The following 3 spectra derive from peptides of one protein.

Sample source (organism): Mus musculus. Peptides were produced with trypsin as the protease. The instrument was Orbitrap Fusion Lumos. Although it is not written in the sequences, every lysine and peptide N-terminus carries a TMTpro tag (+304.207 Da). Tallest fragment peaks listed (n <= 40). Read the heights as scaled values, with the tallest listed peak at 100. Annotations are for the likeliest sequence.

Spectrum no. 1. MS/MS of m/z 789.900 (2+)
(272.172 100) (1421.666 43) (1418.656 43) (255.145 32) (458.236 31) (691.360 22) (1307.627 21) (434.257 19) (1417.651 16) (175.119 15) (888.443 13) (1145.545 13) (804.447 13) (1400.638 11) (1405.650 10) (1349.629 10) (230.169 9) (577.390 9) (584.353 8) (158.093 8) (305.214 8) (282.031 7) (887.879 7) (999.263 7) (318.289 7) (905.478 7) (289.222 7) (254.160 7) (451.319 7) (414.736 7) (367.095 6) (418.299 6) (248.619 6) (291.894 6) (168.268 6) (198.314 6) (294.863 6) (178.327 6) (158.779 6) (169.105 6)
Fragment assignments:
175.119	y1
272.172	y2
458.236	y4
888.443	y8
1145.545	y10
434.257	b1
691.360	b3
804.447	b4
1307.627	b9
158.093	y1-NH3
254.160	y2-H2O
255.145	y2-NH3
305.214	whole tag
Hits:
* EQELTSEGEPR	99%

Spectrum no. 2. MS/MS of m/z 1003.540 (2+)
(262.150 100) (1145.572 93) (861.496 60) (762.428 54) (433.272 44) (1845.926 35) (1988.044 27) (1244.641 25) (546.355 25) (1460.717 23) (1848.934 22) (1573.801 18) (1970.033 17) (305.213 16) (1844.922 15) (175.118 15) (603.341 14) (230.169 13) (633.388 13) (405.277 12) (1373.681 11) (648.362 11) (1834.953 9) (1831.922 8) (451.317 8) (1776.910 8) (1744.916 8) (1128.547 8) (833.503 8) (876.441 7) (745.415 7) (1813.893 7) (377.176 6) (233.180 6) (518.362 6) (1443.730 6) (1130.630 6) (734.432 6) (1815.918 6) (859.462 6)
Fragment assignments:
175.118	y1
262.150	y2
377.176	y3
603.341	y5
876.441	y8
1145.572	y11
1244.641	y12
1373.681	y13
1460.717	y14
1573.801	y15
433.272	b1
546.355	b2
633.388	b3
762.428	b4
861.496	b5
1130.630	b8
1744.916	b14
1128.547	y11-NH3
405.277	a1
518.362	a2
734.432	a4
833.503	a5
305.213	whole tag
Hits:
* QLSEVPTAGSELIDSR	99%

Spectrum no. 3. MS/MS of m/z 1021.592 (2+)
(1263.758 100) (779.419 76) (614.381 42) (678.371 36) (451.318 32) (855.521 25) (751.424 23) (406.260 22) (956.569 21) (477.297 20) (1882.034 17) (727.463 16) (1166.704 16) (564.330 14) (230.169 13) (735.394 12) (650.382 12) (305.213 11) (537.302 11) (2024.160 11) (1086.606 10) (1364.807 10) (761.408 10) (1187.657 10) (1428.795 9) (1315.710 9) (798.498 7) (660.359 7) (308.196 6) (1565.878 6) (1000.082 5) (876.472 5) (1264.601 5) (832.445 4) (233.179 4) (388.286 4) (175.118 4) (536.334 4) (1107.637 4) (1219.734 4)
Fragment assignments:
451.318	y1
614.381	y2
727.463	y3
798.498	y4
855.521	y5
956.569	y6
1166.704	y8
1263.758	y9
1364.807	y10
1565.878	y12
406.260	b1
477.297	b2
564.330	b3
678.371	b4
779.419	b5
876.472	b6
1086.606	b8
1187.657	b9
1315.710	b11
1428.795	b12
660.359	b4-H2O
761.408	b5-H2O
536.334	a3
751.424	a5
308.196	internal-PPI
537.302	internal-PPITGA
305.213	whole tag
Hits:
* TASNTPPITGAIYK	99%

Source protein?
Cardiomyopathy-associated protein 5 (Cmya5, Q70KF4).